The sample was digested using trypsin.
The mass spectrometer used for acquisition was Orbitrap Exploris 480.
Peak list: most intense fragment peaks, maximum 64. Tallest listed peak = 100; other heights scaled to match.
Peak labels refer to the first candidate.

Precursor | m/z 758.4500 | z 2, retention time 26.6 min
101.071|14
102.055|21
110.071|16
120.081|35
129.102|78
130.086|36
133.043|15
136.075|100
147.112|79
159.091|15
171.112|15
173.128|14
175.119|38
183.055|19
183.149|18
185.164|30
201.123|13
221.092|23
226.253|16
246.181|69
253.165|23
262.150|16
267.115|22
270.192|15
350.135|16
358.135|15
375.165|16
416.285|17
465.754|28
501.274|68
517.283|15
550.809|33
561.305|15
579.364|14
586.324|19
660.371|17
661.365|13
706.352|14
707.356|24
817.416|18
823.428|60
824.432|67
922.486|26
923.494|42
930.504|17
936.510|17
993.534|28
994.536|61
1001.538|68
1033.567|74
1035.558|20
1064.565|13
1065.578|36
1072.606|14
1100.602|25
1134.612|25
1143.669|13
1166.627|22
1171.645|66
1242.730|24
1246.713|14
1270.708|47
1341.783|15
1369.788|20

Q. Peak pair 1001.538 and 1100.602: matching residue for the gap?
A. Spacing 99.064 -> valine (V), residue mass 99.068.

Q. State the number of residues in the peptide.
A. Its length is 14 residues.

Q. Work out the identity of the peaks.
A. y1 147.112, y2 246.181, y4 416.285, y12 1246.713, b2 270.192, b7 817.416, b8 930.504, b8^2 465.754, b9 1001.538, b9^2 501.274, b10 1100.602, b10^2 550.809, b11 1171.645, b11^2 586.324, b12 1270.708, b13 1369.788, y1-H2O 129.102, y1-NH3 130.086, b2-NH3 253.165, a10 1072.606, a13 1341.783, AV internal 171.112, GY internal 221.092, EGY internal 350.135, immonium E 102.055, immonium Y 136.075

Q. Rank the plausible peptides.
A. LRPTEGYLAVAVVK (prob. 99%)

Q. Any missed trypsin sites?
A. No site was missed.